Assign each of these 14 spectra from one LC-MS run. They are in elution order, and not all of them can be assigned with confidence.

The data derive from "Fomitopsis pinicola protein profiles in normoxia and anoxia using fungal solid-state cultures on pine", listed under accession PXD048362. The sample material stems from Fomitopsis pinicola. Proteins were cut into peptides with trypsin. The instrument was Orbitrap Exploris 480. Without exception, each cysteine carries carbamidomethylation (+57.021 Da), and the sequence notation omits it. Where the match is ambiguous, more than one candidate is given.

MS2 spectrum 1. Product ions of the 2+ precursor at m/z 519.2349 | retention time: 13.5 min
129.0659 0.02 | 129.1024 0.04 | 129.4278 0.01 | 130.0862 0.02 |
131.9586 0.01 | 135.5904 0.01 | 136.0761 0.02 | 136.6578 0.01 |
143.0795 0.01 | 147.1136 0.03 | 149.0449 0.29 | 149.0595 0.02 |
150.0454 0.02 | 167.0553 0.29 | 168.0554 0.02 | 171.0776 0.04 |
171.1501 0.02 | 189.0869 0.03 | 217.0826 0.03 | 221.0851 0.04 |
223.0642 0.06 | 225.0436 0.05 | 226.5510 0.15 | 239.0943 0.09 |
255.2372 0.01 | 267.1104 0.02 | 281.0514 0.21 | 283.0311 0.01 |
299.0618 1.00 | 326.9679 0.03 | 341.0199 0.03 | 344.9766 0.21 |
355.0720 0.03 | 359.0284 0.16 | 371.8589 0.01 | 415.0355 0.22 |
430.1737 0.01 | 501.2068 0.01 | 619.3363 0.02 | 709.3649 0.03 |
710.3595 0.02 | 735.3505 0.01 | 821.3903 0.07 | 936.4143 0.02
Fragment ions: {"147.1136": "y1 +K", "619.3363": "y5", "821.3903": "y7 +SD", "936.4143": "y8 +D", "217.0826": "b2 +TD", "129.1024": "y1-H2O", "130.0862": "y1-NH3", "189.0869": "a2"}
Peptide: TDSDEETLK
Confidence in the match: 0.90
Molecular formula: C41H68N10O21 | Precursor error: -0.8 ppm | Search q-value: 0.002 | Precursor neutral mass: 1036.455 Da

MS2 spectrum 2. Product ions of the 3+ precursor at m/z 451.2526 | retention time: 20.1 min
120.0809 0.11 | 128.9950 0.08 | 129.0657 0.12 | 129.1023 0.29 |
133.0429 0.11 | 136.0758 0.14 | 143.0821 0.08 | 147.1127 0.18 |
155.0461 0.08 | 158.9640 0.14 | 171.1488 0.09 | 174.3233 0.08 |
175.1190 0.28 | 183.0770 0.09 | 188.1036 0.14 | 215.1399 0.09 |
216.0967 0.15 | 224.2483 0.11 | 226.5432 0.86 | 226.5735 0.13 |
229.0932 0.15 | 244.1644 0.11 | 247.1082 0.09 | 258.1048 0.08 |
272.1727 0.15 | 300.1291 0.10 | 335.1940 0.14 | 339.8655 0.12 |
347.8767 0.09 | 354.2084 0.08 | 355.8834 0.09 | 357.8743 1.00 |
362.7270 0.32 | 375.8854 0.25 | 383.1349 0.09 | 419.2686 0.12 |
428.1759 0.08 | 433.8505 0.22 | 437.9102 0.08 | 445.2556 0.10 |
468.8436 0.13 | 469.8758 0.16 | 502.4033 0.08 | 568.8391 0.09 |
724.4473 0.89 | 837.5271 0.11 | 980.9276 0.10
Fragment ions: {"147.1127": "y1 +K", "244.1644": "y2 +P", "724.4473": "y6", "362.7270": "y6++", "837.5271": "y7 +L", "419.2686": "y7++", "568.8391": "y10++ +NNA", "216.0967": "b2 +NT", "129.1023": "y1-H2O", "354.2084": "y6-NH3++", "188.1036": "a2", "445.2556": "precursor-H2O+++", "300.1291": "internal NNA"}
Peptide: NTNNALPLRNPK
Confidence in the match: 0.90
Molecular formula: C57H98N20O18 | Precursor error: -0.6 ppm | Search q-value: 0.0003 | Precursor neutral mass: 1350.736 Da

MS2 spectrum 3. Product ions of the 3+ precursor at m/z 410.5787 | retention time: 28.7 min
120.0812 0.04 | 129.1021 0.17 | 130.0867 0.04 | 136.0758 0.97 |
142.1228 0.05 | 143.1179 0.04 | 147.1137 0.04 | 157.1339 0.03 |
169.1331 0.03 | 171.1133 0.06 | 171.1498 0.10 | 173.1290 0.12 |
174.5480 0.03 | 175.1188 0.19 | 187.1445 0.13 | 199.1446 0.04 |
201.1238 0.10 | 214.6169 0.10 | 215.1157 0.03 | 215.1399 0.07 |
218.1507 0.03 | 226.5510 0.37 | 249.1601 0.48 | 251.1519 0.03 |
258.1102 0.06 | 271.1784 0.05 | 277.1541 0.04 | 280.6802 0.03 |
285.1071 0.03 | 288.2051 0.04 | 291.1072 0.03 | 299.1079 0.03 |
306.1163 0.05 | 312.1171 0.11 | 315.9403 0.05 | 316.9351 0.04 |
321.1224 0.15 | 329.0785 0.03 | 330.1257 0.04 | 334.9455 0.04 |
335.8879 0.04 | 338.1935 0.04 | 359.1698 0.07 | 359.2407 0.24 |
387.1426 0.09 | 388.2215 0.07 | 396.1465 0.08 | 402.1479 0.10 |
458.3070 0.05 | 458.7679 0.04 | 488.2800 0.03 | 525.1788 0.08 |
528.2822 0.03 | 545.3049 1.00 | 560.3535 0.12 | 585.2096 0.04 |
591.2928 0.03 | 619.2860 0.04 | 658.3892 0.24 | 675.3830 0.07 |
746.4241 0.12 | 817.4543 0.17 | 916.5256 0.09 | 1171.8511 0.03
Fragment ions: {"175.1188": "y1 +R", "560.3535": "y5", "280.6802": "y5++", "675.3830": "y6 +D", "338.1935": "y6++", "746.4241": "y7 +A", "817.4543": "y8 +A", "916.5256": "y9 +V", "458.7679": "y9++", "215.1399": "b2 +IT", "187.1445": "a2"}
Peptide: ITVVAADGLSKR
Confidence in the match: 0.99
Molecular formula: C53H96N16O17 | Precursor error: +0.3 ppm | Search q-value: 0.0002 | Precursor neutral mass: 1228.714 Da

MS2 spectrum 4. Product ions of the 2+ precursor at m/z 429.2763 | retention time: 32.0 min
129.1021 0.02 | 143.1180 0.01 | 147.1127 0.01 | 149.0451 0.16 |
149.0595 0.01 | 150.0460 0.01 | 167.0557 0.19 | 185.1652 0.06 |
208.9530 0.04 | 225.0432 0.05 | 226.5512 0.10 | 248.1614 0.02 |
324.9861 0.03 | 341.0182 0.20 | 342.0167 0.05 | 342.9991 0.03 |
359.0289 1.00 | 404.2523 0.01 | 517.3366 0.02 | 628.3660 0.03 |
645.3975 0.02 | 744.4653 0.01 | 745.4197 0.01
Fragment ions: {"147.1127": "y1 +K", "248.1614": "y2 +T", "404.2523": "y4 +GV", "517.3366": "y5 +L", "645.3975": "y6 +Q", "744.4653": "y7 +V", "129.1021": "y1-H2O", "628.3660": "y6-NH3", "185.1652": "a2"}
Peptide: LVQLGVTK
Confidence in the match: 0.90
Molecular formula: C39H72N10O11 | Precursor error: -0.2 ppm | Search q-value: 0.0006 | Precursor neutral mass: 856.538 Da

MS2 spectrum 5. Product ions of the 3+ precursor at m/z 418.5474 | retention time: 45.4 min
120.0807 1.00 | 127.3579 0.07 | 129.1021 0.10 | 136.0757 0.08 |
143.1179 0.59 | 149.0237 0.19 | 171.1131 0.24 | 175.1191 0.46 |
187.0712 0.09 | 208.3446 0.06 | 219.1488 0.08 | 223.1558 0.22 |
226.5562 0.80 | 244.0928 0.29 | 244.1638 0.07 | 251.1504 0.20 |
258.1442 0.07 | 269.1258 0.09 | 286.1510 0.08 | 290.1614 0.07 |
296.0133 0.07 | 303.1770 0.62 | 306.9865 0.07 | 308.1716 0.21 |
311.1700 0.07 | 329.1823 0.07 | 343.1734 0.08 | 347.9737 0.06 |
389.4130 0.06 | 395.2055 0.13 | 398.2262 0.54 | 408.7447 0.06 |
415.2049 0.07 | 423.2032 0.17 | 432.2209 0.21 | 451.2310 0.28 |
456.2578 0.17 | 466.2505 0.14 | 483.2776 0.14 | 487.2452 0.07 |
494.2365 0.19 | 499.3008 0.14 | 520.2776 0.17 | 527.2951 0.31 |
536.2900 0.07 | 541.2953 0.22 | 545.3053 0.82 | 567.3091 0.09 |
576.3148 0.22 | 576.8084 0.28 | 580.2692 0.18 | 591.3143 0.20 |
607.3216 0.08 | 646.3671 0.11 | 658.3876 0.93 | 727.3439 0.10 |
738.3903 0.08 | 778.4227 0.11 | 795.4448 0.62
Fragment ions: {"175.1191": "y1 +R", "451.2310": "y3 +FE", "580.2692": "y4 +E", "727.3439": "y5 +F", "343.1734": "b3 +ARD", "456.2578": "b4 +L", "527.2951": "b5 +A", "286.1510": "y2-H2O", "499.3008": "a5", "120.0807": "Imm-F"}
Peptide: ARDLAFEFER
Confidence in the match: 0.99
Molecular formula: C56H84N16O17 | Precursor error: +0.3 ppm | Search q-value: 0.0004 | Precursor neutral mass: 1252.620 Da
Probable co-eluting peptide: VADGLHLLEQR [z=3] - b2 171.1131, y2 303.1770, y3 432.2209, y4 545.3053, y5 658.3876, y6 795.4448

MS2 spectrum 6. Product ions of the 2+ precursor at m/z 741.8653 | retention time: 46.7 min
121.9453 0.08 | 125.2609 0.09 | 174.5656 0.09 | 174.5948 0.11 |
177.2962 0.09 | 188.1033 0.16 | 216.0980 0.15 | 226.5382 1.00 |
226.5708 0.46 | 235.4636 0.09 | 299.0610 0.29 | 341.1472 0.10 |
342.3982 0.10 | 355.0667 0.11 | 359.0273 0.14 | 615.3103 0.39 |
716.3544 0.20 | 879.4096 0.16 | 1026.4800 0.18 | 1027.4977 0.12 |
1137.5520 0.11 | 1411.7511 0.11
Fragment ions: {"615.3103": "y5", "716.3544": "y6 +T", "879.4096": "y7 +Y", "1026.4800": "y8 +F", "216.0980": "b2 +NT", "188.1033": "a2"}
Peptide: NTLQFYTPENQK
Confidence in the match: 0.90
Molecular formula: C66H99N17O22 | Precursor error: +0.7 ppm | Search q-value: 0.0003 | Precursor neutral mass: 1481.716 Da

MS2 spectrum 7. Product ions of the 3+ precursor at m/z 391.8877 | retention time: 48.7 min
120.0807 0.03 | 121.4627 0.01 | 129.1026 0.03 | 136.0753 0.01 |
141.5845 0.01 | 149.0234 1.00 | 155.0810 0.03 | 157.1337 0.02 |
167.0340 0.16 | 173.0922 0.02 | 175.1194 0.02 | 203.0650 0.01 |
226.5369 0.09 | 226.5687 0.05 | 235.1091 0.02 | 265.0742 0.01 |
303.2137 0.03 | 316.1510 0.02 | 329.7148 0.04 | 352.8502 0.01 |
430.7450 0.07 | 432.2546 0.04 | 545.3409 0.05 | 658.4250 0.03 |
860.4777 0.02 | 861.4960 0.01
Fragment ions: {"175.1194": "y1 +R", "303.2137": "y2 +K", "432.2546": "y3 +E", "545.3409": "y4 +L", "658.4250": "y5 +L", "329.7148": "y5++", "860.4777": "y7 +SD", "430.7450": "y7++", "173.0922": "a2"}
Peptide: EAISDLLEKR
Confidence in the match: 0.99
Molecular formula: C50H88N14O18 | Precursor error: +1.0 ppm | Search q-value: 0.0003 | Precursor neutral mass: 1172.641 Da

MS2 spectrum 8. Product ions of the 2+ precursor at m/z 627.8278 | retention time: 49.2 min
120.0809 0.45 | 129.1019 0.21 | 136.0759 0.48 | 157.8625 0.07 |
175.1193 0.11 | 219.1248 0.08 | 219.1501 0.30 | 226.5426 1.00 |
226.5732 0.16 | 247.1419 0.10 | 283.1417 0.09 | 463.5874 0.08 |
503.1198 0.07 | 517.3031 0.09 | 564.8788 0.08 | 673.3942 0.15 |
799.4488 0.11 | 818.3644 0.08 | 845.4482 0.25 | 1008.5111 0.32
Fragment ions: {"175.1193": "y1 +R", "673.3942": "y6", "845.4482": "y8 +GD", "1008.5111": "y9 +Y", "247.1419": "b2 +VF", "219.1501": "a2", "120.0809": "Imm-F", "136.0759": "Imm-Y"}
Peptide: VFYGDANTIVR
Confidence in the match: 0.90
Molecular formula: C57H87N15O17 | Precursor error: +0.5 ppm | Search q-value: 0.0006 | Precursor neutral mass: 1253.641 Da

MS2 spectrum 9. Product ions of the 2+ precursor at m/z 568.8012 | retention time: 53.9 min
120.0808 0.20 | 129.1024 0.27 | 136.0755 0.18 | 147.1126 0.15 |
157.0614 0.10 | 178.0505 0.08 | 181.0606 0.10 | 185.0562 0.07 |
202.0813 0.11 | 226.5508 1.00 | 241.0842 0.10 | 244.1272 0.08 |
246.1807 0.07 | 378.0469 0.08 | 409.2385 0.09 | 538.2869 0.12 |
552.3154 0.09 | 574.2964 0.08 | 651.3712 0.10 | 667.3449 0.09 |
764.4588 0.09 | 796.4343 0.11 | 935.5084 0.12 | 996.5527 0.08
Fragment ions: {"147.1126": "y1 +K", "246.1807": "y2 +V", "409.2385": "y3 +Y", "538.2869": "y4 +E", "651.3712": "y5 +L", "764.4588": "y6 +L", "935.5084": "y8 +GN", "202.0813": "b2 +SN", "129.1024": "y1-H2O", "185.0562": "b2-NH3", "136.0755": "Imm-Y"}
Peptide: SNGNLLEYVK
Confidence in the match: 0.99
Molecular formula: C50H81N13O17 | Precursor error: +0.4 ppm | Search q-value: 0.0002 | Precursor neutral mass: 1135.588 Da

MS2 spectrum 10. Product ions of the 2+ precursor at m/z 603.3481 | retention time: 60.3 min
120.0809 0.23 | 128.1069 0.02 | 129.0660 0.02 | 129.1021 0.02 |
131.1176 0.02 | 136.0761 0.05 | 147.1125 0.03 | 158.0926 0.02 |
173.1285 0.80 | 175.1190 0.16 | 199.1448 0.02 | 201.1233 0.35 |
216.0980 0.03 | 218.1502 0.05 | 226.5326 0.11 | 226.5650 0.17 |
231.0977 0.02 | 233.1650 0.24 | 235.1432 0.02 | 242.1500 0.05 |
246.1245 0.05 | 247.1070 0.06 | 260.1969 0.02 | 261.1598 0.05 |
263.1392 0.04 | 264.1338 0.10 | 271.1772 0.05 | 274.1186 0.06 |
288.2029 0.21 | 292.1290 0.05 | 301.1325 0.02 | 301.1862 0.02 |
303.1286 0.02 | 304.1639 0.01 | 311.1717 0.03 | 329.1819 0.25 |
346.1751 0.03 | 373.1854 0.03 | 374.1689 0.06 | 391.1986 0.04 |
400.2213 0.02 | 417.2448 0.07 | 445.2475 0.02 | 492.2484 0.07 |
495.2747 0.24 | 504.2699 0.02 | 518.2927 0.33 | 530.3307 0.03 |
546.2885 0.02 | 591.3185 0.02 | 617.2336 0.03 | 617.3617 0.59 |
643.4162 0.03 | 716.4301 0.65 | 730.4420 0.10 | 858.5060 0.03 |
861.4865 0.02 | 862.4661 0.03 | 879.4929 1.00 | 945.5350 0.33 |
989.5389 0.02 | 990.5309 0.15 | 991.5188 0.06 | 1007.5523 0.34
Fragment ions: {"175.1190": "y1 +R", "304.1639": "y2 +E", "417.2448": "y3 +I", "530.3307": "y4 +L", "643.4162": "y5 +I", "730.4420": "y6 +S", "858.5060": "y7 +Q", "945.5350": "y8 +S", "261.1598": "b2 +FI", "158.0926": "y1-NH3", "400.2213": "y3-NH3", "233.1650": "a2", "120.0809": "Imm-F"}
Peptide: FISQSILIER
Confidence in the match: 0.99
Molecular formula: C55H92N14O16 | Precursor error: +0.1 ppm | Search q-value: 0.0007 | Precursor neutral mass: 1204.682 Da

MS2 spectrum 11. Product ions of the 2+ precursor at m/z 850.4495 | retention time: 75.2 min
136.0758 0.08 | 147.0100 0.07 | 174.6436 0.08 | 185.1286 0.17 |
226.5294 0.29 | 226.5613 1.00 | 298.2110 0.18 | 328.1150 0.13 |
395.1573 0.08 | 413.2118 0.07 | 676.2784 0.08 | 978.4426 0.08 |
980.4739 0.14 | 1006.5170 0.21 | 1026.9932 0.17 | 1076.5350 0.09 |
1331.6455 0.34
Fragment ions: {"1006.5170": "y8", "1331.6455": "y11 +PNN", "185.1286": "b2 +IA", "298.2110": "b3 +L", "136.0758": "Imm-Y"}
Peptide: IALAPNNPSAWNYLR
Confidence in the match: 0.90
Molecular formula: C78H118N22O21 | Precursor error: +0.2 ppm | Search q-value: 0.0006 | Precursor neutral mass: 1698.884 Da

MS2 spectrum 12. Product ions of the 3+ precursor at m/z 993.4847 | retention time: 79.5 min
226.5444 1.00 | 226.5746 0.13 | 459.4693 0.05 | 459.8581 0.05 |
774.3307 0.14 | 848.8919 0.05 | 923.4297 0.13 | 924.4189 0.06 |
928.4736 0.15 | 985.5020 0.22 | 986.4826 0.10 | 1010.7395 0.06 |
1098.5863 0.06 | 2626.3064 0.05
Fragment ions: {"928.4736": "y10", "985.5020": "y11 +G", "1098.5863": "y12 +I", "848.8919": "b15++"}
Peptide: KLTYDCAAPPSTEFDIAIGPMASAAGAPR
Confidence in the match: 0.60
Precursor neutral mass: 2977.432 Da

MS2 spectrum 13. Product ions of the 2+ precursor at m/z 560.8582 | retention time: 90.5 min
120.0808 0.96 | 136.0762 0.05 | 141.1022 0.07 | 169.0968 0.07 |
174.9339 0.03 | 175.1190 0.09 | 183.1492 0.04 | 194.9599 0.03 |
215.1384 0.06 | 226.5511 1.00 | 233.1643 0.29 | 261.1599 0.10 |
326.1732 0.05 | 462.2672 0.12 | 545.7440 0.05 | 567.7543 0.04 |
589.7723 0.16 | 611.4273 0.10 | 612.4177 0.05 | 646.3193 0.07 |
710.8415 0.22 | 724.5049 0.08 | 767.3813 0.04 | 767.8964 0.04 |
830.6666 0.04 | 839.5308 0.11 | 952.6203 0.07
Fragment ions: {"175.1190": "y1 +R", "611.4273": "y5", "724.5049": "y6 +L", "839.5308": "y7 +D", "952.6203": "y8 +L", "169.0968": "b2 +AP", "141.1022": "a2"}
Peptide: APLDLPLLLR
Confidence in the match: 0.90
Molecular formula: C53H93N13O13 | Precursor error: +0.2 ppm | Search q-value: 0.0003 | Precursor neutral mass: 1119.702 Da

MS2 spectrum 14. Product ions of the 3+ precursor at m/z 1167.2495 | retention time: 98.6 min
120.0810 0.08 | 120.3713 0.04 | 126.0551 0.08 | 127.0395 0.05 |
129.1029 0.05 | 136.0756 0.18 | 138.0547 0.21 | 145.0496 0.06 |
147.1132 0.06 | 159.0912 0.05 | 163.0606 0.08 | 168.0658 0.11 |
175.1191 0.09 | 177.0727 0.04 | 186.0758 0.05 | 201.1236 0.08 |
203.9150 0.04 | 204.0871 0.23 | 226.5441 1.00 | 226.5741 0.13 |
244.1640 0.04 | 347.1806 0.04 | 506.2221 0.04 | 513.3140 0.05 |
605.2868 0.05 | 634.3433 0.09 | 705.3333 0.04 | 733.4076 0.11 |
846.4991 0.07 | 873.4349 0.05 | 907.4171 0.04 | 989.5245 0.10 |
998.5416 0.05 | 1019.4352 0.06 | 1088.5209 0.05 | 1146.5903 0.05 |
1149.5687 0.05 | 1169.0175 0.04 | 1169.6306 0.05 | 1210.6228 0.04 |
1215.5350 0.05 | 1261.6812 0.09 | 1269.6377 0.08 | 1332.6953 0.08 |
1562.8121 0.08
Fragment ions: {"147.1132": "y1 +K", "634.3433": "y6", "733.4076": "y7 +V", "846.4991": "y8 +I", "1261.6812": "y12", "1332.6953": "y13 +A", "605.2868": "b5", "989.5245": "b9", "129.1029": "y1-H2O", "136.0756": "Imm-Y"}
Peptide: VVEYNVTALVEGDIDASYTQADNSVIVATDSIK
Confidence in the match: 0.90
Molecular formula: C152H243N37O57 | Precursor error: +0.4 ppm | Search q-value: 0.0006 | Precursor neutral mass: 3498.727 Da